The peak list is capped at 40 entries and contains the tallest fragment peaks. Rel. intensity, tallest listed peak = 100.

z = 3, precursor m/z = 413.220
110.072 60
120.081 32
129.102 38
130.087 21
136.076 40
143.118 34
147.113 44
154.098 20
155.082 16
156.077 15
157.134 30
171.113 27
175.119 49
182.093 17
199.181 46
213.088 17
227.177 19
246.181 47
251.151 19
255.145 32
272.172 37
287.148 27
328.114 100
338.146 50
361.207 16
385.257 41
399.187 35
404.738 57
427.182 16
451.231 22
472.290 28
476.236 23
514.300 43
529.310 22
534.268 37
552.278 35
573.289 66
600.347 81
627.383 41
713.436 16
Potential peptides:
1. AEHLTLPDDVK [secure, 99%]
Modified residues: none
Calculated monoisotopic mass: 1236.6350 Da
Bonds covered: 8 of 10
Neutral mass: 1236.638 Da
Explained peaks:
110.07: Imm-H
129.10: y1-H2O
130.09: y1-NH3
147.11: y1
246.18: y2
287.15: y5^2
328.11: internal PDD
338.15: b3
361.21: y3
427.18: internal PDDV
451.23: b4
476.24: y4
534.27: b5-H2O
552.28: b5
573.29: y5

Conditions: The digestion used trypsin. Analysis was carried out on Q Exactive.